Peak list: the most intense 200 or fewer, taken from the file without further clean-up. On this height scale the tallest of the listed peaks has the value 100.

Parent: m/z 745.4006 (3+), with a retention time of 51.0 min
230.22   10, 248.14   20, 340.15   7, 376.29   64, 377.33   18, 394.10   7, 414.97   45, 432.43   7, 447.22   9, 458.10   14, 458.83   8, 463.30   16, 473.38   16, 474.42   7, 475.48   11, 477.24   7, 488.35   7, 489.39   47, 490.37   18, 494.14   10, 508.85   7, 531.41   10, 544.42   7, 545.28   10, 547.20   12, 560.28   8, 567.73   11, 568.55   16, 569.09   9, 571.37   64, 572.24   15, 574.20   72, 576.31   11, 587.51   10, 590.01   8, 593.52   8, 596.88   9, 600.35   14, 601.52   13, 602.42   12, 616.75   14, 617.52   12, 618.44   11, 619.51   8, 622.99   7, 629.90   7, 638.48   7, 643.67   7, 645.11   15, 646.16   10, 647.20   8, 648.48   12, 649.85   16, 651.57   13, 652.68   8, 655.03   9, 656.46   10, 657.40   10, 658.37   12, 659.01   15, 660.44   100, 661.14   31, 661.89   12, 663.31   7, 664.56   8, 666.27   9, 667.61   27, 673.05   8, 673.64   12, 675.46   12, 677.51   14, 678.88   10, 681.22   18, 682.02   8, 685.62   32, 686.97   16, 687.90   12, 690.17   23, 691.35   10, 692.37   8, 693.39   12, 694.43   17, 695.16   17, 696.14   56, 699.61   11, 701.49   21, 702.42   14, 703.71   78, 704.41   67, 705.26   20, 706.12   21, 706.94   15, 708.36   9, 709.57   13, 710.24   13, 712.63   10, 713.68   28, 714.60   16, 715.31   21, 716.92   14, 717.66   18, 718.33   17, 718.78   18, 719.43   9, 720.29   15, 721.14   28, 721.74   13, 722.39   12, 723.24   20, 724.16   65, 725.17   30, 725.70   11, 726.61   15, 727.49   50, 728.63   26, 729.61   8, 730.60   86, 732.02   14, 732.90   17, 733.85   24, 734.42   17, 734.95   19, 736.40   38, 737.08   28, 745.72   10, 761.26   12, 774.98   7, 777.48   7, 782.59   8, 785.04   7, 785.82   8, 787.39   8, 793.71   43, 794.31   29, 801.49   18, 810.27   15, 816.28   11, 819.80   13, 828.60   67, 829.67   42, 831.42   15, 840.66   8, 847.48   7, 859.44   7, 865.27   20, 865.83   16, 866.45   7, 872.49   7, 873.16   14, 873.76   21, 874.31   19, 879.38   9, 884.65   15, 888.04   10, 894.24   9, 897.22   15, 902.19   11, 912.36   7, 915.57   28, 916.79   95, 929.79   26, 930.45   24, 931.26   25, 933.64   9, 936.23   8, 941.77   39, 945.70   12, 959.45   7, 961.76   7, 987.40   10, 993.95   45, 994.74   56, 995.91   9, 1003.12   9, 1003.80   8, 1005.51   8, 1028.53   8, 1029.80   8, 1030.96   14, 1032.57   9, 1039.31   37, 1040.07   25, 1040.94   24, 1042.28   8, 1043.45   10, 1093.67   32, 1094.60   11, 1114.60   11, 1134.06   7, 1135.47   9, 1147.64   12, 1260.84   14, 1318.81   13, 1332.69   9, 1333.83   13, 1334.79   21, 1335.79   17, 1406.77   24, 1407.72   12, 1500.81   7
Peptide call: [+229.1629]-GSSESQSLENASPEILK[+229.1629] (prob. 90%)
Calculated monoisotopic mass: 2233.1844 Da
Matched intensity: 16%
Backbone bonds with an ion: 6 of 16
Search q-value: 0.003
Protein: Remodeling and spacing factor 1 (Rsf1, E9PWW9)
Residues: 657-673
Taxon: Mus musculus
Precursor neutral mass: 2233.180 Da
Fragment matches: 660.44: b_11 2+, 703.71: b_12 2+, 828.60: y_5, 376.29: y_1, 489.39: y_2, 414.97: y_5 2+, 829.67: y_5 iso1, 915.57: y_6, 931.26: y_15 2+, 1406.77: b_12, 377.33: y_1 iso1, 490.37: y_2 iso1, 1407.72: b_12 iso1, 1005.51: b_8, 787.39: b_6-H2O, 777.48: a_6

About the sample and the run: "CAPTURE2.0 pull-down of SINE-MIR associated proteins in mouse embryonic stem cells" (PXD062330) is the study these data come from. The material is from Mus musculus. CAPTURE2.0 biotin pull-down eluates digested on S-Trap micro columns, TMTsixplex labelled and pooled; nanoLC on ACQUITY BEH C18 column coupled to Orbitrap Eclipse Tribrid, LC-MS/MS. Sample conditions: strain: embryonic stem cells; material: cells; extract: CAPTURE2.0 biotin pull-down (biotinylated dCas9 with MIR-targeting sgRNAs). Cleavage enzyme: trypsin. Instrument = Orbitrap Eclipse; fragmentation = CID. Fragment m/z values are accurate only to about 0.5.